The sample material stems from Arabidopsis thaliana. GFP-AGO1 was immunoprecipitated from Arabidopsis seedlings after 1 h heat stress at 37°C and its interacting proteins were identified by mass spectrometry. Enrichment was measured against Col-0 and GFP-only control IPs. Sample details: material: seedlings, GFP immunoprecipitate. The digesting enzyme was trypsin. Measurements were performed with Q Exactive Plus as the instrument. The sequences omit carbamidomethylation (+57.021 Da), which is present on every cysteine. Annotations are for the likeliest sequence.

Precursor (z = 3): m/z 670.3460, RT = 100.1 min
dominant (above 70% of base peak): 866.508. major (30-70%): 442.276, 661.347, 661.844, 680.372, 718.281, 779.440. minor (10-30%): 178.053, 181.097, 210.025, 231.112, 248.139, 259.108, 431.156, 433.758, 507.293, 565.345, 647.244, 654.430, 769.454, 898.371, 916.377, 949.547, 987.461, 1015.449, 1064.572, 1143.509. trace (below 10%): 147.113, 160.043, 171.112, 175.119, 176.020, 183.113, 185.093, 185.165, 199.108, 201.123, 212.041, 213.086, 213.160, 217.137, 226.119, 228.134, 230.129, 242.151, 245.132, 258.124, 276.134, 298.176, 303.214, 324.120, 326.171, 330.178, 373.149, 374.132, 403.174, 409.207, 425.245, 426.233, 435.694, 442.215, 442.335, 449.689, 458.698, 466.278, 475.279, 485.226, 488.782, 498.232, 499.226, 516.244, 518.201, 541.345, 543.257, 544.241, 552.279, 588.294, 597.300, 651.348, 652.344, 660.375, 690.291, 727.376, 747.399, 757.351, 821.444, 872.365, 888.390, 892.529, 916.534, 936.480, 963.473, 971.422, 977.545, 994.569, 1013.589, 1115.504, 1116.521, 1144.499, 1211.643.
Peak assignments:
175.12 y1+ +R
442.28 y4+ +PVA
541.35 y5+ +V
654.43 y6+ +L
769.45 y7+ +D
866.51 y8+ +P
433.76 y8++
994.57 y9+ +Q
403.17 b3+ +RMD
518.20 b4+ +D
647.24 b5+ +E
718.28 b6+ +A
916.38 b8+ +PT
458.70 b8++
1015.45 b9+ +V
1143.51 b10+ +Q
425.25 y4-NH3+
977.55 y9-NH3+
488.78 y9-H2O++
898.37 b8-H2O+
449.69 b8-H2O++
499.23 b9-H2O++
690.29 a6+
888.39 a8+
987.46 a9+
298.18 int PTV
326.17 int PDL
426.23 int PTVQ
Leading candidate: RMDDEAPTVQPDLVPVAR
Est. probability: 0.90
Modified residues: none | Molecular formula: C85H141N25O29S | Error: +5.7 ppm | Intensity explained: 42% | Bonds covered: 12 of 17 | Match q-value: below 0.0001 | Neutral mass: 2008.016 Da
Likely interfering peptide: QFDGLVDVYRK, 2+, precursor 670.35. Ions: y1+ 147.11, b2+ 276.13, y2+ 303.21, y3+ 466.28, y4+ 565.35, y5+ 680.37, y6+ 779.44, y7+ 892.53, y8+ 949.55, y9+ 1064.57, y10+ 1211.64